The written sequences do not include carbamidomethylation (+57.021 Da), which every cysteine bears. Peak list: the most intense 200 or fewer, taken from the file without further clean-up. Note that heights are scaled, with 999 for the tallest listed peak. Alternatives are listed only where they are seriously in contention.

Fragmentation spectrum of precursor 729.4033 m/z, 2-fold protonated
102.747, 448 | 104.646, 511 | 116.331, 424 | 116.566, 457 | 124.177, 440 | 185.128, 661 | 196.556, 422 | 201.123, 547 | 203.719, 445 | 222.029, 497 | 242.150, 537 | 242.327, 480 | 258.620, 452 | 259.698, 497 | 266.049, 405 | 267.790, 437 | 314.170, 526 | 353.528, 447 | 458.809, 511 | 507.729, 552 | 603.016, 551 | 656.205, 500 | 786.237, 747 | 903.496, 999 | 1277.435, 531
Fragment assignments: b2 185.128 | b3 314.170 | y7 903.496
Leading candidate: LAELQSLWEQIK
P(correct): 90%
Formula: C67H108N16O20
Monoisotopic mass: 1456.7926 Da
Mass error: -0.4 ppm
Intensity explained: 17%
Backbone bonds with an ion: 3 of 11
Taxon: Sparus aurata
Measured neutral mass: 1456.792 Da
Order taken from the database: L1-A2, L4-Q5, S6-K12

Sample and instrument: This one is from Sparus aurata. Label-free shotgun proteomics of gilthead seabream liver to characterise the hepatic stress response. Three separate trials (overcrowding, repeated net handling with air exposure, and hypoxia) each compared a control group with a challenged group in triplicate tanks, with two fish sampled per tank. Sample conditions: material: liver; trial: net handling; time: 45 days. Protease: trypsin. MS instrument: Q Exactive.